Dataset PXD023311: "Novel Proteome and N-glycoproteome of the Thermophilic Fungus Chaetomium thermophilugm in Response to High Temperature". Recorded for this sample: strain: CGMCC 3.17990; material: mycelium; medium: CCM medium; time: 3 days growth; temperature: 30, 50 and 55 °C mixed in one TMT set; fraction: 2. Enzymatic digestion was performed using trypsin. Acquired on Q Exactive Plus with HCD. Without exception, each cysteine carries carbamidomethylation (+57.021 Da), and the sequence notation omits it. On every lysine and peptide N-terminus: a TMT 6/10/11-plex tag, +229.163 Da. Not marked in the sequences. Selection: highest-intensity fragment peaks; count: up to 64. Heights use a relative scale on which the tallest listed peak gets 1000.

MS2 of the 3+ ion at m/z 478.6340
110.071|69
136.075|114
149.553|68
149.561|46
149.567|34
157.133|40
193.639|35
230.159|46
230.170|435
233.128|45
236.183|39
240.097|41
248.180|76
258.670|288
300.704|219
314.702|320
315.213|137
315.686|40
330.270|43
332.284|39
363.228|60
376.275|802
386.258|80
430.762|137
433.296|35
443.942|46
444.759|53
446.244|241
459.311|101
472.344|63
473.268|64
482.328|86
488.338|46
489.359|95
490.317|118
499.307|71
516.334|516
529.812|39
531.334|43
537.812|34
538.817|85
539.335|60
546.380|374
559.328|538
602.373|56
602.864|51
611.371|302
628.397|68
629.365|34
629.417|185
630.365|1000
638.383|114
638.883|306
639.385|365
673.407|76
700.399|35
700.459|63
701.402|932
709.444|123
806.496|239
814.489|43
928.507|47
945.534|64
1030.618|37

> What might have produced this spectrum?
RLEPYGIK
Reliability: 99%
Runners-up: none close

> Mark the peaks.
- Y immonium, 136.075
- b1++, 193.639
- tag ion, 230.170
- b3++, 314.702
- b4++, 363.228
- y1+, 376.275
- b5++, 444.759
- b6++, 473.268
- b2-NH3+, 482.328
- y2+, 489.359
- b7++, 529.812
- y3+, 546.380
- b3-NH3+, 611.371
- b3+, 628.397
- y4+, 709.444
- y5+, 806.496
- b6-NH3+, 928.507
- b6+, 945.534
- y7-H2O+, 1030.618

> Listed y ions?
y1, y2, y3, y4 and y5.

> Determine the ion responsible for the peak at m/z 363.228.
The peak at m/z 363.228 belongs to b4++, i.e. the first 4 residues (RLEP), charge 2+.

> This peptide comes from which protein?
RNA helicase (CTHT_0009470, G0S0B9, Chaetomium thermophilum), residues 606 to 613.